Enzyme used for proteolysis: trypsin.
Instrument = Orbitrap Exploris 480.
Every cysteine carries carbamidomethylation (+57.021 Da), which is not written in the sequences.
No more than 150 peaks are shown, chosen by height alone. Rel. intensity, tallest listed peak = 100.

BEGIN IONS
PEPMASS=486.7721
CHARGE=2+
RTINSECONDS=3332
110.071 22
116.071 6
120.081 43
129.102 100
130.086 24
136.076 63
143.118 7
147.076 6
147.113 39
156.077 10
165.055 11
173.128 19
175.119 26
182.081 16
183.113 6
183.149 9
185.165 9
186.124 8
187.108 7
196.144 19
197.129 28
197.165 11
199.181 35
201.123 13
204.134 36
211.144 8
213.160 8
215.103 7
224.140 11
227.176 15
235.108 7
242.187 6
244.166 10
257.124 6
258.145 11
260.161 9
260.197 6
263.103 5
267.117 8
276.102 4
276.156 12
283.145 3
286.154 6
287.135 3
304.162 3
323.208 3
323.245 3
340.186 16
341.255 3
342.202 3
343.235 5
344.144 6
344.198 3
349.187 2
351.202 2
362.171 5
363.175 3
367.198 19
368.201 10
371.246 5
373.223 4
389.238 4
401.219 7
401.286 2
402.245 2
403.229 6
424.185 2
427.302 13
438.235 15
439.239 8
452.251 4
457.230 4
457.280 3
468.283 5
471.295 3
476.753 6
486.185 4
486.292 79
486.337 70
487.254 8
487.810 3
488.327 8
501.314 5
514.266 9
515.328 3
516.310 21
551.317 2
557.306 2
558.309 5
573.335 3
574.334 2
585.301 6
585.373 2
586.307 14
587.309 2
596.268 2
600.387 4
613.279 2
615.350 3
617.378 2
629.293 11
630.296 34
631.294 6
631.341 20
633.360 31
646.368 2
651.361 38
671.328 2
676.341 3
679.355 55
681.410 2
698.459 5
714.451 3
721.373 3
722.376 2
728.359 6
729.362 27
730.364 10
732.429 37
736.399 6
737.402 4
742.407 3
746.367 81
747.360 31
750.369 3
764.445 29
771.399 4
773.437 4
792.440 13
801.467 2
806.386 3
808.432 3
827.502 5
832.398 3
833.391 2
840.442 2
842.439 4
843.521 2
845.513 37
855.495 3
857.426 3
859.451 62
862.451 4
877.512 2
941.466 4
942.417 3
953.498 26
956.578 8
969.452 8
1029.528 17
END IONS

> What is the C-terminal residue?
Arginine, symbol R.

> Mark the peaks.
- y1+ +R, 175.119
- y2+ +E, 304.162
- y3+ +V, 403.229
- y4+ +L, 516.310
- y5+ +D, 631.341
- y6+ +D, 746.367
- y7+ +L, 859.451
- b2+ +IL, 227.176
- b3+ +D, 342.202
- b4+ +D, 457.230
- y2-H2O+, 286.154
- y2-NH3+, 287.135
- y6-H2O+, 728.359
- a2+, 199.181
- LDD internal, 344.144

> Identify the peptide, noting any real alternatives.
ILDDLVER
Estimated confidence: high, 99%
Close rivals: none found
Looks chimeric with: KLVFPLEK (2+, m/z 487.31): y1+ 147.113, b2+ 242.187, y2+ 276.156, b3+ 341.255, y3+ 389.238, y4+ 486.292, b5+ 585.373, y5+ 633.360, b6+ 698.459, y6+ 732.429, b7+ 827.502, y7+ 845.513